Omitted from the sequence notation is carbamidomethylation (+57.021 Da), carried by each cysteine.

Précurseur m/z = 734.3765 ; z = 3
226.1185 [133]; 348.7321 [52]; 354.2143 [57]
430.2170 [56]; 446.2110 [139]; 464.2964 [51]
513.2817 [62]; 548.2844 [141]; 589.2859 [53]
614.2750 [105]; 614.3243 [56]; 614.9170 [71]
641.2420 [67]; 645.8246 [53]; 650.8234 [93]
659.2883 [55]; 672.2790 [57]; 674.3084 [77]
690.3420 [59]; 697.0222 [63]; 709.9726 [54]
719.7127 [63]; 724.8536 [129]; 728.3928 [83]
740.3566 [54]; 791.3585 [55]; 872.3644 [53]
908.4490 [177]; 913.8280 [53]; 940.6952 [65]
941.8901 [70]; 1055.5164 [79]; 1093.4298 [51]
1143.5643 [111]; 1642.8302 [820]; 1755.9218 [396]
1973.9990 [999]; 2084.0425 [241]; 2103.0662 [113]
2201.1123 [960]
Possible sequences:
#1 VQSMLPQKPHFGAVEETFR (confidence 50%)
Neutral mass: 2200.108 Da
Explained peaks:
* 908.4490 = y8
* 1055.5164 = y9
* 1642.8302 = y14
* 1755.9218 = y15
* 1973.9990 = y17
* 446.2110 = b4
* 2084.0425 = y18-H2O
* 2201.1123 = precursor
* 226.1185 = internal PQ
* 354.2143 = internal PQK

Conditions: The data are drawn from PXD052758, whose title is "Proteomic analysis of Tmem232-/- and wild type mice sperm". The sample was prepared from Mus musculus. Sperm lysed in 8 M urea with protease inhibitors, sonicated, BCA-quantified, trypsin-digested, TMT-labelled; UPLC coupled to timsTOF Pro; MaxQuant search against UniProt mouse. Conditions of this sample: material: sperm from caudal epididymis; time: 8 weeks old; multiplexed genotypes: Tmem232 knockout and wild type. Peptides were produced with trypsin as the protease. The spectra were recorded on timsTOF Pro. These are deconvoluted peaks, so an ion of higher charge, the precursor included, can appear at its 1+ m/z.